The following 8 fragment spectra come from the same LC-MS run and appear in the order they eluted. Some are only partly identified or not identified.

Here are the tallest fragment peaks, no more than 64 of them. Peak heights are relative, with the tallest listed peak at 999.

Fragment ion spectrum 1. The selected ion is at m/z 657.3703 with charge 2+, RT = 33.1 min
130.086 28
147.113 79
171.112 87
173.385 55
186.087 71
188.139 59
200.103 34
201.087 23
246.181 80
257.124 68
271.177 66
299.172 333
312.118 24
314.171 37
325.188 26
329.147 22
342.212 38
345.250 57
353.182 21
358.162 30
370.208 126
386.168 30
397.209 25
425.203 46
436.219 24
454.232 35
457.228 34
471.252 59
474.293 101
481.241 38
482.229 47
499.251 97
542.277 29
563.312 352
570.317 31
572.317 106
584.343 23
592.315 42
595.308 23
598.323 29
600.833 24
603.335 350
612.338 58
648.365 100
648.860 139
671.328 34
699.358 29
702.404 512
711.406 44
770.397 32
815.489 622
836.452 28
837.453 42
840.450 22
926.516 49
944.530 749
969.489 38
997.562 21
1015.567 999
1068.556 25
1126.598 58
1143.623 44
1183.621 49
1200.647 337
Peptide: LGQAELVEEVVK
Probability: 99%
Error: +1.7 ppm
Marked peaks:
ion	m/z
y1+	147.113
y2+	246.181
y3+	345.250
y4+	474.293
y5+	603.335
y6+	702.404
y7+	815.489
y8+	944.530
y9+	1015.567
y10+	1143.623
y10++	572.317
y11+	1200.647
y11++	600.833
b2+	171.112
b3+	299.172
b4+	370.208
b5+	499.251
b6+	612.338
b7+	711.406
b8+	840.450
b9+	969.489
b10+	1068.556
y1-NH3+	130.086
y8-H2O+	926.516
y9-H2O+	997.562
y10-NH3+	1126.598
y10-H2O++	563.312
y11-NH3+	1183.621
y11-NH3++	592.315
b4-NH3+	353.182
b5-H2O+	481.241
b5-NH3+	482.229
b6-NH3+	595.308
a3+	271.177
a4+	342.212
a6+	584.343
precursor-H2O++	648.365
precursor-NH3++	648.860
GQ internal	186.087
QA internal	200.103
AE internal	201.087
GQA internal	257.124
AEL internal	314.171
QAE internal	329.147
VEE internal	358.162
GQAE internal	386.168
VEEV internal	457.228

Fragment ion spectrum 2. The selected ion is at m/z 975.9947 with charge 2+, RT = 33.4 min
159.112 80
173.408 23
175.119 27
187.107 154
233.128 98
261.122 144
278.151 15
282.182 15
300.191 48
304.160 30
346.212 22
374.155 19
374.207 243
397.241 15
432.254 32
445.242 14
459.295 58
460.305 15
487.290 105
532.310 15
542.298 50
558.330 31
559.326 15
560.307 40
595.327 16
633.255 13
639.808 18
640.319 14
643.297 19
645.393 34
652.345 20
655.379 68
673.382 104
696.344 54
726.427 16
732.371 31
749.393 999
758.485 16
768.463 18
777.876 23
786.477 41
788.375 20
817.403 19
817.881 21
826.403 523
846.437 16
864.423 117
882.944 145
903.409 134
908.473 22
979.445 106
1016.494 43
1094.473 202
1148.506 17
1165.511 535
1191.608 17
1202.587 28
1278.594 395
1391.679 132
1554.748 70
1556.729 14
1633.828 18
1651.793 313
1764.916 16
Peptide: SVLPYLIADDDPGYKER
Probability: 99%
Error: +0.7 ppm
Marked peaks:
ion	m/z
y1+	175.119
y2+	304.160
y3+	432.254
y4+	595.327
y5+	652.345
y6+	749.393
y7+	864.423
y8+	979.445
y9+	1094.473
y10+	1165.511
y11+	1278.594
y11++	639.808
y12+	1391.679
y12++	696.344
y13+	1554.748
y13++	777.876
y14+	1651.793
y14++	826.403
y15++	882.944
b2+	187.107
b3+	300.191
b4+	397.241
b5+	560.307
b7+	786.477
b11+	1202.587
y6-NH3+	732.371
y14-H2O++	817.403
y14-NH3++	817.881
b3-H2O+	282.182
b5-H2O+	542.298
b6-H2O+	655.379
b7-H2O+	768.463
a2+	159.112
a5+	532.310
a7+	758.485
PY-CO internal	233.128
PY internal	261.122
LPY internal	374.207
LPYL internal	487.290
PYLIA internal	558.330

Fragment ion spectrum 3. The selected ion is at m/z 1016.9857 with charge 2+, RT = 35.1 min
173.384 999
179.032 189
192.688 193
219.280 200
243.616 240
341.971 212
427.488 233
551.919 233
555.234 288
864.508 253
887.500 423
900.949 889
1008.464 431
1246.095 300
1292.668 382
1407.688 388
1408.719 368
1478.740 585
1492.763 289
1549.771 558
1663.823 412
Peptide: MTHNAADAEDLVQETFLK
Probability: 90%
Error: -0.2 ppm
Marked peaks:
ion	m/z
y11+	1292.668
y12+	1407.688
y13+	1478.740
y14+	1549.771
y15+	1663.823
y16++	900.949
b5+	555.234
precursor-NH3++	1008.464

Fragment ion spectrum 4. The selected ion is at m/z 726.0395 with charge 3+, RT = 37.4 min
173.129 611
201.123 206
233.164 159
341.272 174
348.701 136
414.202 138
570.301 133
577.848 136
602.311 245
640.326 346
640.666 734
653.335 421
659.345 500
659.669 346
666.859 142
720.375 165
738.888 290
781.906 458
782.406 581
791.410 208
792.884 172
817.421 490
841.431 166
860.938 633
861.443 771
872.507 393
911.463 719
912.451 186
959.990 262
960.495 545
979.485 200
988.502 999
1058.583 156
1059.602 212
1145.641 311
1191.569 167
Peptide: SLGPTSASGSWSSVTLHGLGFK
Probability: 90%
Error: +0.3 ppm
Marked peaks:
ion	m/z
y8+	872.507
y11+	1145.641
y15++	781.906
y16++	817.421
y17++	860.938
y18++	911.463
y19++	959.990
y19+++	640.326
y20++	988.502
b2+	201.123
y20-H2O++	979.485
a2+	173.129
precursor-NH3+++	720.375
y19+++ 13C	640.666
y15++ 13C	782.406
y17++ 13C	861.443
y19++ 13C	960.495

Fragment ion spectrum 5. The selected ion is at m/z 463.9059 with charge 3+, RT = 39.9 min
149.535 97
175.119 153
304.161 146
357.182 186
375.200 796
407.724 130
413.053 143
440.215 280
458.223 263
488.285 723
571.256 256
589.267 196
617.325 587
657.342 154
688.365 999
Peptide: NELTMIAEIAER
Probability: 99%
Error: -0.8 ppm
Marked peaks:
ion	m/z
y1+	175.119
y2+	304.161
y3+	375.200
y4+	488.285
y5+	617.325
y6+	688.365
b3+	357.182
b4+	458.223
b5+	589.267
b4-H2O+	440.215
b5-H2O+	571.256

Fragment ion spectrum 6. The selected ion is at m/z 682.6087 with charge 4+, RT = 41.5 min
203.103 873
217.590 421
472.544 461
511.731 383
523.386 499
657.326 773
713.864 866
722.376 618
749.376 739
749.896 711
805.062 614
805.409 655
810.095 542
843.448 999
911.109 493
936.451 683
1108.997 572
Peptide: FTQAITISPSAIAIGSC(+57.02)VSAIEHTPR
Probability: 60%
Marked peaks:
ion	m/z
y12++	657.326
y13++	713.864
y14++	749.376

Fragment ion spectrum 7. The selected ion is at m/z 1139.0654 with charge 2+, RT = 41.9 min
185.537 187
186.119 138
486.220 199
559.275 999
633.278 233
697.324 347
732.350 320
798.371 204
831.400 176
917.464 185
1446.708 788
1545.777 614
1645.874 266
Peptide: VAEDAFVVDNSDESLDVLIAR
Probability: 60%
Marked peaks:
ion	m/z
y13+	1446.708
y14+	1545.777
b5+	486.220
b7+	732.350

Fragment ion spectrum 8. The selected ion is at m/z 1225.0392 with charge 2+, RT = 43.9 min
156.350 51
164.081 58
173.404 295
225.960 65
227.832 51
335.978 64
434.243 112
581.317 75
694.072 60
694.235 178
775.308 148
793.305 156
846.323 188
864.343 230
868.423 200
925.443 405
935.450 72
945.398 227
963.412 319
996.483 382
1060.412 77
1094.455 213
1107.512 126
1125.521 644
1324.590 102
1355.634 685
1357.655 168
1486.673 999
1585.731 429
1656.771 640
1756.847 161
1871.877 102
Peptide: MTSDGSDVAVMMVEAGGTEFTWK
Probability: 99%
Error: -0.4 ppm
Marked peaks:
ion	m/z
y3+	434.243
y4+	581.317
y7+	868.423
y8+	925.443
y9+	996.483
y10+	1125.521
y12+	1355.634
y13+	1486.673
y14+	1585.731
y15+	1656.771
b7+	694.235
b8+	793.305
b9+	864.343
b10+	963.412
b11+	1094.455
y10-H2O+	1107.512
b9-H2O+	846.323
b10-H2O+	945.398

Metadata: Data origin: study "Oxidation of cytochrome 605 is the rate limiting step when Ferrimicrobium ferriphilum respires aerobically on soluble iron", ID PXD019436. Source species: Ferrimicrobium acidiphilum DSM 19497. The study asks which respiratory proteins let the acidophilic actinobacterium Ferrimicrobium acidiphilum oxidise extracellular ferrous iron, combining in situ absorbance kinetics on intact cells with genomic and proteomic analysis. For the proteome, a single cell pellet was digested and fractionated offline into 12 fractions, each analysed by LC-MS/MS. Experimental condition: strain: DSM 19497; material: cells. Digestion: trypsin. Which instrument and fragmentation? Orbitrap Fusion and HCD.